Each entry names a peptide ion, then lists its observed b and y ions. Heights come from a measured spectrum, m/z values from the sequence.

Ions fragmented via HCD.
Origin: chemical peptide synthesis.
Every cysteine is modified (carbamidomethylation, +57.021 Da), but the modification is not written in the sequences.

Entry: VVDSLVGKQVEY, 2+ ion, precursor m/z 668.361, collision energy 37
1025.599 (I=9) = b10
926.531 (I=49) = b9
822.436 (I=18) = y7
723.367 (I=28) = y6
666.346 (I=15) = y5
613.356 (I=27) = b6
514.287 (I=43) = b5
401.203 (I=33) = b4
314.171 (I=55) = b3
199.144 (I=100) = b2
182.081 (I=99) = y1

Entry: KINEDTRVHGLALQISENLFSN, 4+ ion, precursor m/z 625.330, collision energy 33
1093.575 (I=2) = b9
1066.577 (I=7) = b19(2+)
1010.035 (I=29) = b18(2+)
956.516 (I=1) = b8
953.013 (I=11) = b17(2+)
888.492 (I=7) = b16(2+)
857.448 (I=1) = b7
844.976 (I=23) = b15(2+)
788.434 (I=79) = b14(2+)
724.404 (I=49) = b13(2+)
711.387 (I=24) = b19(3+)
673.692 (I=10) = b18(3+)
667.862 (I=67) = b12(2+)
635.678 (I=3) = b17(3+)
632.344 (I=18) = b11(2+)
600.299 (I=12) = b5
592.664 (I=10) = b16(3+)
575.802 (I=9) = b10(2+)
563.653 (I=5) = b15(3+)
547.291 (I=7) = b9(2+)
525.958 (I=30) = b14(3+)
483.272 (I=5) = b13(3+)
480.245 (I=1) = y4
445.577 (I=13) = b12(3+)
421.898 (I=4) = b11(3+)
384.204 (I=2) = b10(3+)
367.161 (I=11) = y3
356.229 (I=1) = b3
242.186 (I=3) = b2
220.093 (I=95) = y2
133.061 (I=100) = y1

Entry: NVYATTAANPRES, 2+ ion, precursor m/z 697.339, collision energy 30
1180.559 (I=100) = y11
1017.496 (I=93) = y10
946.459 (I=98) = y9
845.411 (I=65) = y8
744.363 (I=68) = y7
673.326 (I=64) = y6
602.289 (I=40) = y5
549.267 (I=9) = b5
488.246 (I=62) = y4
448.219 (I=18) = b4
391.194 (I=5) = y3
377.182 (I=70) = b3
214.119 (I=98) = b2